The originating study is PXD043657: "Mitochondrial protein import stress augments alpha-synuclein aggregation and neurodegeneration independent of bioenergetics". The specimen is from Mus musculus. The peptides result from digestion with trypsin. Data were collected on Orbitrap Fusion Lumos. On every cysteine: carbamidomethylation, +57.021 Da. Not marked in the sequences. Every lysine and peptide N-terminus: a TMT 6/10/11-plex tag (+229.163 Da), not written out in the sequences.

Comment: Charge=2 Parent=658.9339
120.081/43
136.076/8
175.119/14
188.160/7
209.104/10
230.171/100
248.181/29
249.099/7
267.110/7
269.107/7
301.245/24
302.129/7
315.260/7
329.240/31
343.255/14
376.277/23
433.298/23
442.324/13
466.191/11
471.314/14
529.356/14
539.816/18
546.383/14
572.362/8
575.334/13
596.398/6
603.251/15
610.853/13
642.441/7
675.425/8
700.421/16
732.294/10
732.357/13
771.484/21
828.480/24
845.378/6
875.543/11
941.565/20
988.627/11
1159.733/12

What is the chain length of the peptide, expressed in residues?
It contains 8 residues.

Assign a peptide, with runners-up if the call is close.
VLSLEIGK
ID confidence: 0.99

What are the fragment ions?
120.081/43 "?"
136.076/8 "?"
175.119/14 "?"
188.160/7 "?"
209.104/10 "?"
230.171/100 "cleaved tag"
248.181/29 "?"
249.099/7 "?"
267.110/7 "?"
269.107/7 "?"
301.245/24 "a_1"
302.129/7 "?"
315.260/7 "?"
329.240/31 "b_1"
343.255/14 "?"
376.277/23 "y_1"
433.298/23 "y_2"
442.324/13 "b_2"
466.191/11 "?"
471.314/14 "?"
529.356/14 "b_3"
539.816/18 "?"
546.383/14 "y_3"
572.362/8 "?"
575.334/13 "?"
596.398/6 "?"
603.251/15 "?"
610.853/13 "?"
642.441/7 "b_4"
675.425/8 "y_4"
700.421/16 "?"
732.294/10 "?"
732.357/13 "?"
771.484/21 "b_5"
828.480/24 "?"
845.378/6 "?"
875.543/11 "y_6"
941.565/20 "?"
988.627/11 "y_7"
1159.733/12 "?"

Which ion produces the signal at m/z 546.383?
The signal at m/z 546.383 corresponds to y_3, namely the last 3 residues (IGK), charge 1+.

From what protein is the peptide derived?
Palmitoyl-protein thioesterase 1 (Ppt1, O88531), residues 67 to 74.

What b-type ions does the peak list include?
b1, b2, b3, b4 and b5.

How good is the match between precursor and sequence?
Theory gives m/z 658.9313; the error is then +3.9 ppm.